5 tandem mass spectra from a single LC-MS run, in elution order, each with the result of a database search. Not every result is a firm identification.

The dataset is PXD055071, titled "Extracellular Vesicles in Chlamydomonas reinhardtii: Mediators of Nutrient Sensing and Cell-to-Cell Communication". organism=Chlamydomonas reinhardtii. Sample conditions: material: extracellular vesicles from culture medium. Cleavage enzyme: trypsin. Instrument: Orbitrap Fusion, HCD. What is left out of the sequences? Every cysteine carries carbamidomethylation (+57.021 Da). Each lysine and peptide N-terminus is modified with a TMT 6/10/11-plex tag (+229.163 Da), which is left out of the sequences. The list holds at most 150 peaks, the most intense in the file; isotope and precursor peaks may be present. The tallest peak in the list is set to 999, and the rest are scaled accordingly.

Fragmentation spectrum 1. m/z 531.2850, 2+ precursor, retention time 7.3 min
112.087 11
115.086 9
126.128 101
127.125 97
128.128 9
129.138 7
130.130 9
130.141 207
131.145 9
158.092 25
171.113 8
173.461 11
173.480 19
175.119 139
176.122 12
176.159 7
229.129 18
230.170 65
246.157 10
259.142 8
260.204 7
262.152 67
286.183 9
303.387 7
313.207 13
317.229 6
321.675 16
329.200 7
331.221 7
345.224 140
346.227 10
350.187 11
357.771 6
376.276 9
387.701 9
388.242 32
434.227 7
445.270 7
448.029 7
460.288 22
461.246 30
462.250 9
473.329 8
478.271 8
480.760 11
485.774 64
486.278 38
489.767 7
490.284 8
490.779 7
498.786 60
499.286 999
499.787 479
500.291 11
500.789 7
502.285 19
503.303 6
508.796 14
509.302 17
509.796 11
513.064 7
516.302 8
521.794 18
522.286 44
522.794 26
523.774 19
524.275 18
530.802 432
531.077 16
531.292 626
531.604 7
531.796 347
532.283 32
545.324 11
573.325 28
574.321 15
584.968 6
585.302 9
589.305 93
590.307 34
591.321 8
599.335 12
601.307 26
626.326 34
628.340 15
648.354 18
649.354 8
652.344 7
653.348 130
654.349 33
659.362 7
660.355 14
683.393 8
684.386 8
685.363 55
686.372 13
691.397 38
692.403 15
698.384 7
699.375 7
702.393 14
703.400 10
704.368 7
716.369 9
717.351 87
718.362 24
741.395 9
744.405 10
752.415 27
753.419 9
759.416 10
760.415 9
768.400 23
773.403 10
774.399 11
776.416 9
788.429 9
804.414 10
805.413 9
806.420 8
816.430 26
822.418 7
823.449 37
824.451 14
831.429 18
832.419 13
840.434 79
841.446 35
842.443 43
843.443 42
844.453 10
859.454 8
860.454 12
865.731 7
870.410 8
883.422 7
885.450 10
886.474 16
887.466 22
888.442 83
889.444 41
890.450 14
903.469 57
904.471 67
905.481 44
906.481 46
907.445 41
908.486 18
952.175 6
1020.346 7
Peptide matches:
1. M(+15.99)GPADVAR (prob. 70%)
Explained peaks: 112.087 (imm R-NH3) | 126.128 (reporter ion) | 127.125 (reporter ion) | 128.128 (reporter ion) | 129.138 (reporter ion) | 130.130 (reporter ion) | 130.141 (reporter ion) | 131.145 (reporter ion) | 158.092 (y1-NH3+) | 175.119 (y1+) | 176.122 (y1+ M+1) | 229.129 (y2-NH3+) | 230.170 (whole tag) | 246.157 (y2+) | 345.224 (y3+) | 346.227 (y3+ M+1) | 434.227 (b2+) | 499.286 (precursor-CH4SO++) | 499.787 (precursor-CH4SO++ M+1) | 500.291 (precursor-CH4SO++ M+2) | 500.789 (precursor-CH4SO++ M+3) | 522.286 (precursor-H2O++) | 628.340 (y6+) | 653.348 (b5-CH4SO+) | 654.349 (b5-CH4SO+ M+1) | 685.363 (y7+) | 686.372 (y7+ M+1) | 717.351 (b5+) | 752.415 (b6-CH4SO+) | 753.419 (b6-CH4SO+ M+1) | 823.449 (b7-CH4SO+) | 824.451 (b7-CH4SO+ M+1)

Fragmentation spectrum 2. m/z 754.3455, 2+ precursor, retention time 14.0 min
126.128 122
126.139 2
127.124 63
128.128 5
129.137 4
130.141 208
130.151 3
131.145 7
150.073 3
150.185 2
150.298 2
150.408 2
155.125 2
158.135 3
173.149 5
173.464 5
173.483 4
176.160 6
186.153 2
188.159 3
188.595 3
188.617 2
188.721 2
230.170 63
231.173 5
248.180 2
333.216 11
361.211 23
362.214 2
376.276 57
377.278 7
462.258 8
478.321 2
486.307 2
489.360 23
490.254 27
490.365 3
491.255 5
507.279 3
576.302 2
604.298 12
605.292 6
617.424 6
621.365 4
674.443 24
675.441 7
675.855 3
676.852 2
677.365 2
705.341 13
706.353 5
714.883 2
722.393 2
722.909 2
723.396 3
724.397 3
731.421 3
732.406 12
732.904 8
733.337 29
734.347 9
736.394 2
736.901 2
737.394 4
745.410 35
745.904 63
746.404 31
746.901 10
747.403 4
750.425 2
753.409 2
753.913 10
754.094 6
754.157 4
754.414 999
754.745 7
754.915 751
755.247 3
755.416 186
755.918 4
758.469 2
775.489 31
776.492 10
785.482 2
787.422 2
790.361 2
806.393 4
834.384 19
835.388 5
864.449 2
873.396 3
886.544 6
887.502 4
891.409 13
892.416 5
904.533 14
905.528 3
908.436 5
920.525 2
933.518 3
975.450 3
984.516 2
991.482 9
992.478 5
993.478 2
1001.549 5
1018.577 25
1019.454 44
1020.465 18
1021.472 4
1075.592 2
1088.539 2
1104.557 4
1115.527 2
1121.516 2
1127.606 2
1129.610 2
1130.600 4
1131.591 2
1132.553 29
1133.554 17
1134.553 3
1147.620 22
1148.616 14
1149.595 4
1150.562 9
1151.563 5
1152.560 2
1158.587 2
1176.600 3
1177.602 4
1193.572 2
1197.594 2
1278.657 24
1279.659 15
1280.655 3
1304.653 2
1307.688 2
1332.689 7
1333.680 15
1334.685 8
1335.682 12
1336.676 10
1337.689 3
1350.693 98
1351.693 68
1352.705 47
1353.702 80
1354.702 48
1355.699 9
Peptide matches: no reliable match
Seems to contain ions of: MENETGQIK, charge 2, m/z 754.41; its peaks: 376.276 (y1+) | 489.360 (y2+) | 490.254 (b2+) | 604.298 (b3+) | 674.443 (y4+) | 733.337 (b4+) | 775.489 (y5+) | 834.384 (b5+) | 891.409 (b6+) | 904.533 (y6+) | 1018.577 (y7+) | 1132.553 (b8+) | 1147.620 (y8+)

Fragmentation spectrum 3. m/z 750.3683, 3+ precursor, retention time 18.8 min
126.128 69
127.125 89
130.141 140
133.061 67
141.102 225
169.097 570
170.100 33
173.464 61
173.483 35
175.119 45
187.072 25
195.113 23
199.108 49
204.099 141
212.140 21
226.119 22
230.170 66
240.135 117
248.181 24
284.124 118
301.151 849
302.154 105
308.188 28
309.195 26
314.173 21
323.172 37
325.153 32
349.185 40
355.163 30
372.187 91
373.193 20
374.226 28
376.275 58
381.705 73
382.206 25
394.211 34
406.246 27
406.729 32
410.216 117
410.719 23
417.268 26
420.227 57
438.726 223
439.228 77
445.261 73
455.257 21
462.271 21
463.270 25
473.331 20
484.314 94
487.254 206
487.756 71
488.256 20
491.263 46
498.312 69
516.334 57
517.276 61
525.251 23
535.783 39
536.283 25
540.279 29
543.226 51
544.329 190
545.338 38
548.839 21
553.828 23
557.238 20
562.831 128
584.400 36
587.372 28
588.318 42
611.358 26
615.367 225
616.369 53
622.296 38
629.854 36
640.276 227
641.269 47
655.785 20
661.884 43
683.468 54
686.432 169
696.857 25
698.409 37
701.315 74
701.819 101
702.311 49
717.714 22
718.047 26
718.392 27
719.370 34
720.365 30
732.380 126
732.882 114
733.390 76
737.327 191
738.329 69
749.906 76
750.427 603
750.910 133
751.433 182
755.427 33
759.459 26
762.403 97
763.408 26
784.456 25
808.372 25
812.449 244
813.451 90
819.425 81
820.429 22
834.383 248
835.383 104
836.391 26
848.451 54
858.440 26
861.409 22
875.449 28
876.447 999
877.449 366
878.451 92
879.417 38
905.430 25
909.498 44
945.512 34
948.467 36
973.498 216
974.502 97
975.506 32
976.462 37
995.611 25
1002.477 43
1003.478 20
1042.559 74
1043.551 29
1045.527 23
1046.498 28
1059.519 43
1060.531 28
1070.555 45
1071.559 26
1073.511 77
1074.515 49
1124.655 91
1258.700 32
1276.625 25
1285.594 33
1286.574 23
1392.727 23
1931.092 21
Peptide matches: unidentified

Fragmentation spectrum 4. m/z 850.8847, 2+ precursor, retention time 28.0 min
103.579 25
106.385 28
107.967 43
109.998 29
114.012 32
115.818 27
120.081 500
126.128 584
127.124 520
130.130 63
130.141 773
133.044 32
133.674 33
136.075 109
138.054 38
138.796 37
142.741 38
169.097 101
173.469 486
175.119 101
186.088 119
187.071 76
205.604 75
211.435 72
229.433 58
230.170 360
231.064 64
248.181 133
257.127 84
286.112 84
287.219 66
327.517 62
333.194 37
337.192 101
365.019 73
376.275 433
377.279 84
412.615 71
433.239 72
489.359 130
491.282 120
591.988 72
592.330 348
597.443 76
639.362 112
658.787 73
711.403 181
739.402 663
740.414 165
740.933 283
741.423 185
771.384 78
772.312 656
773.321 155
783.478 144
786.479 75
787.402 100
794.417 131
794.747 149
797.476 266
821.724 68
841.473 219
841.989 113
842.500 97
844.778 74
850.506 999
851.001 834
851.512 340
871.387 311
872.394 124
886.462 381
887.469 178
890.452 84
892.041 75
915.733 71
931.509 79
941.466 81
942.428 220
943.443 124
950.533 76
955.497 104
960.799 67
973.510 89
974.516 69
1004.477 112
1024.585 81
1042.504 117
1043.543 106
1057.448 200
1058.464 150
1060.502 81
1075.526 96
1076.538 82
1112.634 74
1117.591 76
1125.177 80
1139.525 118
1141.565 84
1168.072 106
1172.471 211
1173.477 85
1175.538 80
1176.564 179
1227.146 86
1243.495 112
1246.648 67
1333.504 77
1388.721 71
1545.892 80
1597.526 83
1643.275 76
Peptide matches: unknown

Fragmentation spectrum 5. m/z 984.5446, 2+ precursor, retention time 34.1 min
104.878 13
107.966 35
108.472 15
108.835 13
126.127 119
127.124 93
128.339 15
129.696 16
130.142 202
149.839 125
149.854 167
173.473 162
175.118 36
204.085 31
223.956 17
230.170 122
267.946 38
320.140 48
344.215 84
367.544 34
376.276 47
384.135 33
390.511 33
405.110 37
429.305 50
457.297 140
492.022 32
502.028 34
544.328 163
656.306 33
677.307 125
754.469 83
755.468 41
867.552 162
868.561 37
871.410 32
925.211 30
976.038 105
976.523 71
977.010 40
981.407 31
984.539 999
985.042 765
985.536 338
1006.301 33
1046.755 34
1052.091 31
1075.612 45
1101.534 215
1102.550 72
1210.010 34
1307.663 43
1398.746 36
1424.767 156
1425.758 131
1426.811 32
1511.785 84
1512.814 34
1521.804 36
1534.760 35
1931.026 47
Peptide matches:
1. NLSPLLPLVDCEVGGR (prob. 90%)
Explained peaks: 126.127 (reporter ion) | 127.124 (reporter ion) | 130.142 (reporter ion) | 175.118 (y1+) | 230.170 (whole tag) | 344.215 (b1+) | 405.110 (int DCE) | 429.305 (a2+) | 457.297 (b2+) | 544.328 (b3+) | 677.307 (y6+) | 754.469 (b5+) | 755.468 (b5+ M+1) | 867.552 (b6+) | 868.561 (b6+ M+1) | 976.038 (precursor-NH3++) | 984.539 (precursor++) | 985.042 (precursor++ M+1) | 985.536 (precursor++ M+2) | 1101.534 (y10+) | 1424.767 (y13+) | 1425.758 (y13+ M+1) | 1511.785 (y14+)